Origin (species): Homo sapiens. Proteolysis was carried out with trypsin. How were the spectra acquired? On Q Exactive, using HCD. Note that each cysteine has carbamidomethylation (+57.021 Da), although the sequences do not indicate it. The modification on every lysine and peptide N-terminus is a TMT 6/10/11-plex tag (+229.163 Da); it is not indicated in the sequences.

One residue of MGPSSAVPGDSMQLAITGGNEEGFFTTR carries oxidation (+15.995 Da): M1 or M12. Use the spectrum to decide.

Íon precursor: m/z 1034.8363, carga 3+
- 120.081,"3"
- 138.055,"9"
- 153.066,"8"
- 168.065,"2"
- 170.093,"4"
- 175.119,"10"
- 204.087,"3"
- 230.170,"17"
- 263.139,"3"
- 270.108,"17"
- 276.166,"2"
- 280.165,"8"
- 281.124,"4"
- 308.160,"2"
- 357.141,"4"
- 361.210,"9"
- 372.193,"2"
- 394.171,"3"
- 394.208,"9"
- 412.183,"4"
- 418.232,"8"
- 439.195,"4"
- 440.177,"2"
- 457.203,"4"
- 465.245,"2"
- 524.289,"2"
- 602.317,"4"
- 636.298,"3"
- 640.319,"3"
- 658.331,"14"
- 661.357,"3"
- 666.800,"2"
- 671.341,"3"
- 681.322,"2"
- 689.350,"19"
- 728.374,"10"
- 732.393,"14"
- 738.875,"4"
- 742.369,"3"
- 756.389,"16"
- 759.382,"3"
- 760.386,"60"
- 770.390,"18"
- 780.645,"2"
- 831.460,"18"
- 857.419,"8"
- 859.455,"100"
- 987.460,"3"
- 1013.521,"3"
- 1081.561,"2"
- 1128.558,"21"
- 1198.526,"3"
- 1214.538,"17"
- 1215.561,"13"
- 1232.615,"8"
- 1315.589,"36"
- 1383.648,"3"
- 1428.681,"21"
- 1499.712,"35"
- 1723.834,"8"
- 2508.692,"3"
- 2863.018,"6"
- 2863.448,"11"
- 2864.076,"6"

The modification is assigned to M12: MGPSSAVPGDSM(+15.99)QLAITGGNEEGFFTTR. b6 at 760.386, b7 at 859.455 and b10 at 1128.558 can be matched with the modification on M12, but not with it on M1.

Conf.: 0.90
Fragment annotation: 120.081 (immonium F), 175.119 (y1), 230.170 (tag ion), 270.108 (internal PGD), 276.166 (y2), 357.141 (internal PGDS), 361.210 (b1), 418.232 (b2), 524.289 (y4), 602.317 (b4), 661.357 (a5), 689.350 (b5), 728.374 (y6), 732.393 (a6), 742.369 (b6-H2O), 760.386 (b6), 831.460 (a7), 857.419 (y7), 859.455 (b7), 1013.521 (b9), 1128.558 (b10), 1214.538 (y11), 1315.589 (y12), 1428.681 (y13), 1499.712 (y14), 1723.834 (y16-NH3)